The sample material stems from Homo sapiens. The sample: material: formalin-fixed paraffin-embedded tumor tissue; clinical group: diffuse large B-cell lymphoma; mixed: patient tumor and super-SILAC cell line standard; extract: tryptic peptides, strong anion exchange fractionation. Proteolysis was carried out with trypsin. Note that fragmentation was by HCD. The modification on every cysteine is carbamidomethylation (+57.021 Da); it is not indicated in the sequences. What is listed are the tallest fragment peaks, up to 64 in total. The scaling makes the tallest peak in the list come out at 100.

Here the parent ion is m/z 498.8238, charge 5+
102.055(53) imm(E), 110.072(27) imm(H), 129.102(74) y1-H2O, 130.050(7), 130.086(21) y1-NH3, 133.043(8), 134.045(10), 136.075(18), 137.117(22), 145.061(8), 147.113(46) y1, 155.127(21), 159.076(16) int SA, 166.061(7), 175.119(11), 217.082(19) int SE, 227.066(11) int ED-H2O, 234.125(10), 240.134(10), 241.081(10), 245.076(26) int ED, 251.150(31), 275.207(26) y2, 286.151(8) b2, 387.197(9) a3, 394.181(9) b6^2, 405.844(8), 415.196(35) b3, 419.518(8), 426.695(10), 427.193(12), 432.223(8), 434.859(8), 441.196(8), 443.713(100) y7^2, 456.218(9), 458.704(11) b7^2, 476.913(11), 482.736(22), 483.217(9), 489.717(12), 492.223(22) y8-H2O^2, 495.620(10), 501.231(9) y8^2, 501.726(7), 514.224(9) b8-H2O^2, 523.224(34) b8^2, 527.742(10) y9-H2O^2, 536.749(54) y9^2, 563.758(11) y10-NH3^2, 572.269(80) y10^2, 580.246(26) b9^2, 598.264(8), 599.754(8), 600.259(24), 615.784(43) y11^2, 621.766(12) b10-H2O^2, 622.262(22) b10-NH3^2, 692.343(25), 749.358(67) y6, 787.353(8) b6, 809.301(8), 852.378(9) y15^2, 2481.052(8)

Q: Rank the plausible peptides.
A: REEKEDEENTSAADHSEEEKK - almost certain

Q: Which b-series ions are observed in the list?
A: b2, b3, b6, b7, b8 and b9.

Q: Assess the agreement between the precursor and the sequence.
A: Referenced to the computed m/z of 498.8231, the error is +1.5 ppm.

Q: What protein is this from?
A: Transcription factor E2-alpha (TCF3, P15923), residues 499 to 519.